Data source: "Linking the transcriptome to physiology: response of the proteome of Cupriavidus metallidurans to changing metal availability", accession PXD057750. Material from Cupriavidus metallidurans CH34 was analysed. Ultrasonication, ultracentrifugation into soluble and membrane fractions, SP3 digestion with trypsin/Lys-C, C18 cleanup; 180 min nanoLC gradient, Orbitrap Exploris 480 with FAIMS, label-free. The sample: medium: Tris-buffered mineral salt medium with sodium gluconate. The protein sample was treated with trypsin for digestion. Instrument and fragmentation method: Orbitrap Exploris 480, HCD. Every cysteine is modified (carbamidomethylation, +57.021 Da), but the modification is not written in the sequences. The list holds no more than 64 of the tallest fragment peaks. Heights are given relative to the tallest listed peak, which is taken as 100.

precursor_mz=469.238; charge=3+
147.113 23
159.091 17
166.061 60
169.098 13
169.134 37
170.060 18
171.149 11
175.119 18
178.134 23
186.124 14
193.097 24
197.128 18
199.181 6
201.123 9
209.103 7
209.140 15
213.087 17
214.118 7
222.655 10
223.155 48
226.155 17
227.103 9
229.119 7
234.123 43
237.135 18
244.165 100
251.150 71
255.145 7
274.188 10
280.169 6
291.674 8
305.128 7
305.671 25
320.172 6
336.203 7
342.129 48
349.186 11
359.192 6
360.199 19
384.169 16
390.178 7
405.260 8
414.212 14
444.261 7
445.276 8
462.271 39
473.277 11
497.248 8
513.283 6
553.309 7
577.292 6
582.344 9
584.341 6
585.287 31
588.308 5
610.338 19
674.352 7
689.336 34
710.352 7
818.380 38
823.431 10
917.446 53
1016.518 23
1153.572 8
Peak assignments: y1 147.11, y2 244.17, y3 359.19, y5 585.29, b3 349.19, b4 462.27, b5++ 280.17, b6 674.35, y2-H2O 226.16, b4-H2O 444.26, a2 193.10, int. PED 342.13
Candidates:
- GYKIPDFPEDPK | 0.98
PTMs: none; Elemental formula: C66H96N14O20; Calculated mass: 1404.6925 Da; Share of listed intensity explained: 26%; Cleavages seen: 8 of 11; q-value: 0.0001; Source protein: Isocitrate dehydrogenase [NADP] (icdA, Q1LGX5); Protein positions: 106-117; Order taken from the database: G1-K3, P8-E9